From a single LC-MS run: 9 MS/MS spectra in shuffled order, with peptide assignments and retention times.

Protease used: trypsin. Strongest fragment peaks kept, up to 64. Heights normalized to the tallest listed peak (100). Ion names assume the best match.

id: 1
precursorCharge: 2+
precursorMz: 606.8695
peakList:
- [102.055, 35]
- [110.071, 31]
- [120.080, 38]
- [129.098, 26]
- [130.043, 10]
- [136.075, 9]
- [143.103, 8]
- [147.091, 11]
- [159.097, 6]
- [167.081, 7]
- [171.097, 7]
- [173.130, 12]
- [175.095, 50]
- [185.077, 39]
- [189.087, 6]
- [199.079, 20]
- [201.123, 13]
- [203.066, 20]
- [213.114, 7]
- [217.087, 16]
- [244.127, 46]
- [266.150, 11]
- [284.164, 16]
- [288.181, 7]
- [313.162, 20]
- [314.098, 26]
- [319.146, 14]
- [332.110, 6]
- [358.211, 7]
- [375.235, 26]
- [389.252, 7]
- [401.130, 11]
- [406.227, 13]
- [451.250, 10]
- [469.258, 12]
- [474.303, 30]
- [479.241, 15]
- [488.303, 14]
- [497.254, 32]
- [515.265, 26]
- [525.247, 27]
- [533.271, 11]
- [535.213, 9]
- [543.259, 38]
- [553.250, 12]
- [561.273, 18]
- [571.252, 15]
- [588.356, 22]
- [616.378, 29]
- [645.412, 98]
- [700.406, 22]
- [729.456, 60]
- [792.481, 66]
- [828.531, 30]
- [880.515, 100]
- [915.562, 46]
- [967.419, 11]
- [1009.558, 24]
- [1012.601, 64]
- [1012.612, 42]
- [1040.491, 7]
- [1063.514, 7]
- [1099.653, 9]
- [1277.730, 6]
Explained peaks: 389.252 y3 +ITR, 616.378 y5 +QV, 729.456 y6 +L, 828.531 y7 +V, 915.562 y8 +S, 1012.612 y9 +P, 1099.653 y10 +S, 201.123 b2 +IS, 173.130 a2
Interpretation: ISPSVLQVITR - 0.99
tR = 46.6 min

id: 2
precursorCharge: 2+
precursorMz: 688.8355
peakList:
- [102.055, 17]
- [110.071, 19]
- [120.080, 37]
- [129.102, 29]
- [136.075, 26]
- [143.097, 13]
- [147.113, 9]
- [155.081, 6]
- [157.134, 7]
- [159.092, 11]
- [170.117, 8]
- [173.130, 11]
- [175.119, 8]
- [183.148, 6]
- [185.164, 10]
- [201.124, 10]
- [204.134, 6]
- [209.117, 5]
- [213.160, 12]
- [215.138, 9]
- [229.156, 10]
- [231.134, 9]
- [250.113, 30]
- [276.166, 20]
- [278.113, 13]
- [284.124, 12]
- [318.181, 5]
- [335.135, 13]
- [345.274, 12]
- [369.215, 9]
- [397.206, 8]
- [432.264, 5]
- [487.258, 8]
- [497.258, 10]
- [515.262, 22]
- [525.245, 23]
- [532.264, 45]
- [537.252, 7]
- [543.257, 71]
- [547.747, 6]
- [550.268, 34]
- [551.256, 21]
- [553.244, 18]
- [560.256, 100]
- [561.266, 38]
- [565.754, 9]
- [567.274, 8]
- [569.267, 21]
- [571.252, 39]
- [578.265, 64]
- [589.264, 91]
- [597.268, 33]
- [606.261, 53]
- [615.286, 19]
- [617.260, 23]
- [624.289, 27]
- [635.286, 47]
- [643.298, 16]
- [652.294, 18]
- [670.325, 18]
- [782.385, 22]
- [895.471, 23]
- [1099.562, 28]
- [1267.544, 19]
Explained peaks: 175.119 y1 +R, 276.166 y2 +T, 782.385 y6, 895.471 y7 +L, 1099.562 y9 +GF, 278.113 b2 +NY, 335.135 b3 +G, 578.265 b5-NH3, 120.080 imm(F), 136.075 imm(Y)
Interpretation: NYGFLFPFDTR - 0.98
tR = 68.7 min

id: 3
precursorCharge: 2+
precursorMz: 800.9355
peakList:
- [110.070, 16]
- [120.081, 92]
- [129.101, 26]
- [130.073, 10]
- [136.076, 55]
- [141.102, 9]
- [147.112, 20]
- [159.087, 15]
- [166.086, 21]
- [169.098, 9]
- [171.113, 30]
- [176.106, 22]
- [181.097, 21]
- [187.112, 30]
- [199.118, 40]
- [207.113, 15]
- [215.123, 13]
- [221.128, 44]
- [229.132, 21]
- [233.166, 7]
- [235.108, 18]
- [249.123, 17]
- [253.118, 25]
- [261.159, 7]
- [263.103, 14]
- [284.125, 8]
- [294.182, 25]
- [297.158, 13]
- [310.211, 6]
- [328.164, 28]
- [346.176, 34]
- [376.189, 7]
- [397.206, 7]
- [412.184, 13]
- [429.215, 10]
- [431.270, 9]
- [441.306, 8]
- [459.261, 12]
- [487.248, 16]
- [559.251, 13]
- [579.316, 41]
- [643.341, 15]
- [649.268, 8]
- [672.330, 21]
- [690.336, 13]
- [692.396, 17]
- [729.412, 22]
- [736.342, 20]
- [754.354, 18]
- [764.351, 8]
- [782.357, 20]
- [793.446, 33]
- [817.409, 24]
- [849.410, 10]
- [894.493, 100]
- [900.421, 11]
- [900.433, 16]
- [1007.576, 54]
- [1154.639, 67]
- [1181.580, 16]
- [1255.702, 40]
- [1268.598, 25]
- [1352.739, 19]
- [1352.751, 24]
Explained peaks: 147.112 y1 +K, 294.182 y2 +F, 579.316 y5 +GID, 692.396 y6 +I, 793.446 y7 +T, 894.493 y8 +T, 1007.576 y9 +I, 1154.639 y10 +F, 1255.702 y11 +T, 1352.751 y12 +P, 249.123 b2 +FT, 346.176 b3 +P, 129.101 y1-H2O, 328.164 b3-H2O, 429.215 b4-H2O, 221.128 a2, 171.113 int IG, 233.166 int FI-CO, 235.108 int DF-CO, 261.159 int FI, 263.103 int DF, 376.189 int IDF, 459.261 int PTFI, 120.081 imm(F)
Interpretation: FTPTFITTIGIDFK - 0.99
tR = 71.7 min

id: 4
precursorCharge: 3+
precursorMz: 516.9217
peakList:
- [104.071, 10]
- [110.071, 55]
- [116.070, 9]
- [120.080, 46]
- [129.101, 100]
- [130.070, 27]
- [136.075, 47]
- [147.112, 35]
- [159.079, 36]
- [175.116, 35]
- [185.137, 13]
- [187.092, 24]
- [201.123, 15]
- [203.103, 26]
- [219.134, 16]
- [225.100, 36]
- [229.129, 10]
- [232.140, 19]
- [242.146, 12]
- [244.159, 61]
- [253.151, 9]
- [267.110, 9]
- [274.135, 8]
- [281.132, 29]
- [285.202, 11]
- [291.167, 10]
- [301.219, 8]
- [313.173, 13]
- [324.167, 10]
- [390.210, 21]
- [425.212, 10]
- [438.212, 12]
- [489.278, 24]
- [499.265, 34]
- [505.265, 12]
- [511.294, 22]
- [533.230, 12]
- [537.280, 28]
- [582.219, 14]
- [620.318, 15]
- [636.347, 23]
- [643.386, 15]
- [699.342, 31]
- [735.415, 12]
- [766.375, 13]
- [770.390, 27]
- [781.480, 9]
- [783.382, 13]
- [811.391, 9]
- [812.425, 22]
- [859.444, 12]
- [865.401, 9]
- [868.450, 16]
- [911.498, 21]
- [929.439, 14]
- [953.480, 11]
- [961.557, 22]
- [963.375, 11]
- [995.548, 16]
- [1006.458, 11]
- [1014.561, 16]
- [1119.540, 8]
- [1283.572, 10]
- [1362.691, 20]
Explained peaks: 175.116 y1 +R, 232.140 y2 +G, 390.210 y4 +AS, 489.278 y5 +V, 620.318 y6 +M, 783.382 y7 +Y, 953.480 y9 +AV, 766.375 b7, 929.439 b8 +Y, 187.092 y4-NH3(2+), 110.071 imm(H), 136.075 imm(Y)
Interpretation: LESEHAVYMVASGR - 0.98
Likely co-fragmented peptide: SHVNVVVIGHVDSGK/3 at m/z 516.28, with 147.112 y1, 225.100 b2, 291.167 y3, 324.167 b3, 438.212 b4, 505.265 y5, 537.280 b5, 636.347 b6, 699.342 y7, 735.415 b7, 812.425 y8, 911.498 y9
tR = 15.5 min

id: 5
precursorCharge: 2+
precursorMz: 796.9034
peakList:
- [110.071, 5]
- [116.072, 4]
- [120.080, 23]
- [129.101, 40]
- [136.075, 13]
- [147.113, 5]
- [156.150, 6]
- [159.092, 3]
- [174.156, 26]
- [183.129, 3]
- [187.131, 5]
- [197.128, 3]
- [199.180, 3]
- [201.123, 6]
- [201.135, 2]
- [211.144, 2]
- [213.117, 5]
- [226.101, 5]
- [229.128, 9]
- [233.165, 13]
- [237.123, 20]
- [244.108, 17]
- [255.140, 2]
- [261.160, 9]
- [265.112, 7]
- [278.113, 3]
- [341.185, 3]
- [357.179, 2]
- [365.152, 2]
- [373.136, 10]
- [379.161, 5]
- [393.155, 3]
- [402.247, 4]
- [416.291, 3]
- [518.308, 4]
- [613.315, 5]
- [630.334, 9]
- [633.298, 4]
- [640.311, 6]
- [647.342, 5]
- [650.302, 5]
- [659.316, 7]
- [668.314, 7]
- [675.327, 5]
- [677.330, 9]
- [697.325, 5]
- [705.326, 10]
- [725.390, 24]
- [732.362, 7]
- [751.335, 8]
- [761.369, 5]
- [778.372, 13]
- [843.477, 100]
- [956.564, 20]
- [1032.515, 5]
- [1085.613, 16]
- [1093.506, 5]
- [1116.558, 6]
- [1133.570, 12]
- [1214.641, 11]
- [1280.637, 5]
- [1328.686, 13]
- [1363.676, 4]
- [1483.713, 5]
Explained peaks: 518.308 y4, 647.342 y5 +E, 843.477 y7 +PV, 956.564 y8 +I, 1085.613 y9 +E, 1214.641 y10 +E, 1328.686 y11 +N, 379.161 b3 +TYN, 630.334 y5-NH3, 237.123 a2, 373.136 int NEE, 136.075 imm(Y)
Interpretation: TYNEEIPVEMLVR - 0.99
tR = 53.1 min

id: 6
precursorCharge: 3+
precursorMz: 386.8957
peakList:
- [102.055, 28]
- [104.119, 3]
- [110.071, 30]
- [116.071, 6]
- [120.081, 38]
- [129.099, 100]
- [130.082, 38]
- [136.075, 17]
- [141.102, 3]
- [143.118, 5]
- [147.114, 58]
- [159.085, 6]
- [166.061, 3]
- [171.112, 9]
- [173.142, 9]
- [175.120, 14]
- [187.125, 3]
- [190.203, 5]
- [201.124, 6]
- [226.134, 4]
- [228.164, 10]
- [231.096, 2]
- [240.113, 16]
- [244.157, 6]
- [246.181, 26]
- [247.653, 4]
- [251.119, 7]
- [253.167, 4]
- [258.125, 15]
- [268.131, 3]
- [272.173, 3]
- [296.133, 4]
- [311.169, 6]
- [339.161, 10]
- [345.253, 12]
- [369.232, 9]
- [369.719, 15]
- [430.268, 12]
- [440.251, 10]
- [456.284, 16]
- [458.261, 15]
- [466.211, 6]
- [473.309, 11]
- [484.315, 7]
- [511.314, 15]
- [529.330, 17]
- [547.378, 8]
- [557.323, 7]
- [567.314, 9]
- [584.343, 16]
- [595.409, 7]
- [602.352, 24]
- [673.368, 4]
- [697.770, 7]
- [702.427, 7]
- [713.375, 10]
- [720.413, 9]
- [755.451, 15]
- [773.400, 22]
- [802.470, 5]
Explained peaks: 147.114 y1 +K, 246.181 y2 +V, 345.253 y3 +V, 473.309 y4 +Q, 602.352 y5 +E, 802.470 y7 +TV, 458.261 b4, 557.323 b5 +V, 456.284 y4-NH3, 584.343 y5-H2O, 440.251 b4-H2O, 430.268 a4, 102.055 imm(E)
Interpretation: VKETVEQVVK - 0.99
tR = 6.3 min

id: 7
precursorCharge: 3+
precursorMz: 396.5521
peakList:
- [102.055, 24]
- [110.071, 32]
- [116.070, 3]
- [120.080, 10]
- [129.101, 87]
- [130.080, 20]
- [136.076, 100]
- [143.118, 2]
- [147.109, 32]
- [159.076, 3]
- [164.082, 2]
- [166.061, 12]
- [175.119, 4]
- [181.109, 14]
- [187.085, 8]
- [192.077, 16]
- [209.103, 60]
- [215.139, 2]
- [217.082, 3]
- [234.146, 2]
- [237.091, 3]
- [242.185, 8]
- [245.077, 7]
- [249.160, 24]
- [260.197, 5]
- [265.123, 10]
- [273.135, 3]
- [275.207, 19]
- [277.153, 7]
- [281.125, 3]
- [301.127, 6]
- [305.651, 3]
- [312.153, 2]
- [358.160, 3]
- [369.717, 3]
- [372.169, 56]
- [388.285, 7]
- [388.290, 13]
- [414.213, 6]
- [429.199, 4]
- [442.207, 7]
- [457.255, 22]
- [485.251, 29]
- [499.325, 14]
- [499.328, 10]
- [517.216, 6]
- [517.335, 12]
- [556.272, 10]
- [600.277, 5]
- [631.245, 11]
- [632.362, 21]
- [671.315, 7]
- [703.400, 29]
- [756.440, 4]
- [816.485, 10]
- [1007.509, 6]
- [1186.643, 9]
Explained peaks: 275.207 y2 +KK, 388.290 y3 +L, 517.335 y4 +E, 632.362 y5 +D, 703.400 y6 +A, 816.485 y7 +L, 209.103 b2 +AH, 372.169 b3 +Y, 485.251 b4 +L, 671.315 b6 +AD, 129.101 y1-H2O, 499.325 y4-H2O, 181.109 a2, 457.255 a4, 217.082 int DE-CO, 242.185 int LK, 245.077 int DE, 249.160 int YL-CO, 277.153 int YL, 358.160 int DEL, 414.213 int HYL, 429.199 int LADE, 102.055 imm(E), 110.071 imm(H), 136.076 imm(Y)
Interpretation: AHYLADELKK - 0.99
tR = 6.5 min

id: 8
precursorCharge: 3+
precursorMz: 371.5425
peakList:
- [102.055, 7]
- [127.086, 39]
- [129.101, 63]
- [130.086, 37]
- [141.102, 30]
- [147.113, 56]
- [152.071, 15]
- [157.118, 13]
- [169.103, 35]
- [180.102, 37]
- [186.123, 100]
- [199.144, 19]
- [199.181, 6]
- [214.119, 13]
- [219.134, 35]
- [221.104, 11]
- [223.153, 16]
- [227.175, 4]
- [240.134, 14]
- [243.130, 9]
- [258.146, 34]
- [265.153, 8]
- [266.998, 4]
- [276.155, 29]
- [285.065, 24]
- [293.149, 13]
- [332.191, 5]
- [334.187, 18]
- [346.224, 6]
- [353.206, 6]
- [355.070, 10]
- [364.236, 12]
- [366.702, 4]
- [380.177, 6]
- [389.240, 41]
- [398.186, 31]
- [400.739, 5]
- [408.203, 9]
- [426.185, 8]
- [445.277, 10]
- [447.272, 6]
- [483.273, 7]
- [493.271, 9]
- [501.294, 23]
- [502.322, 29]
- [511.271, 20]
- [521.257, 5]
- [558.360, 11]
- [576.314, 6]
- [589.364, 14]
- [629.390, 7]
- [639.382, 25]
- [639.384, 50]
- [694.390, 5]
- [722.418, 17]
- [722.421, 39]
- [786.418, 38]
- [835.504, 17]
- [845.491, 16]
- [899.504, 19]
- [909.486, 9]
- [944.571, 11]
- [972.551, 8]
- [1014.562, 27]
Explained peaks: 147.113 y1 +K, 276.155 y2 +E, 389.240 y3 +I, 502.322 y4 +I, 639.382 y5 +H, 786.418 y6 +M[Oxidation], 899.504 y7 +L, 214.119 b2 +NV, 129.101 y1-H2O, 130.086 y1-NH3, 258.146 y2-H2O, 722.418 y6-CH4SO, 835.504 y7-CH4SO, 186.123 a2, 364.236 int HII, 398.186 int LM[Oxidation]H, 511.271 int LM[Oxidation]HI, 102.055 imm(E)
Interpretation: NVLM[Oxidation]HIIEK - 0.99
tR = 19.6 min

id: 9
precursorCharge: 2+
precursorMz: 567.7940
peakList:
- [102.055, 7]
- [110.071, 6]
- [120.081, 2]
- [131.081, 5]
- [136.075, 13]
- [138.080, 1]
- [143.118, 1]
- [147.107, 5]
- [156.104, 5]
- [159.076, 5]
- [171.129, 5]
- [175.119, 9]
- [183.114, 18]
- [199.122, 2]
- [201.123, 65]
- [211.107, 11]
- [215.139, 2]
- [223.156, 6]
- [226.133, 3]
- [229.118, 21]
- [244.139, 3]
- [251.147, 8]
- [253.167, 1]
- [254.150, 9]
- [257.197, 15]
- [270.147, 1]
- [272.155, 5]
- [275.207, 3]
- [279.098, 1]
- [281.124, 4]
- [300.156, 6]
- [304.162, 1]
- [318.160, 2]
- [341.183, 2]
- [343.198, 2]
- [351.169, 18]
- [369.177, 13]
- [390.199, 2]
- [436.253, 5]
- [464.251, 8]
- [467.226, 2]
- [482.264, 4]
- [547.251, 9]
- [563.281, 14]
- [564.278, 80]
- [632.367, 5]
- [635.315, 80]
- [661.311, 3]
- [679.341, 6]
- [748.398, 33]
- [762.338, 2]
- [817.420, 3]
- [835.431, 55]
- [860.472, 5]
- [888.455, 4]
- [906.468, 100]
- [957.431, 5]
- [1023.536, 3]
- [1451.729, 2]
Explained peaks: 175.119 y1 +R, 304.162 y2 +E, 467.226 y3 +Y, 564.278 y4 +P, 635.315 y5 +A, 318.160 y5(2+), 748.398 y6 +L, 835.431 y7 +S, 906.468 y8 +A, 229.118 b2 +EV, 300.156 b3 +A, 547.251 y4-NH3, 817.420 y7-H2O, 888.455 y8-H2O, 211.107 b2-H2O, 369.177 b4-H2O, 482.264 b5-H2O, 102.055 a1, 201.123 a2, 131.081 int AS-CO, 159.076 int AS, 343.198 int ASLA, 136.075 imm(Y)
Interpretation: EVASLAPYER - 0.99
tR = 17.4 min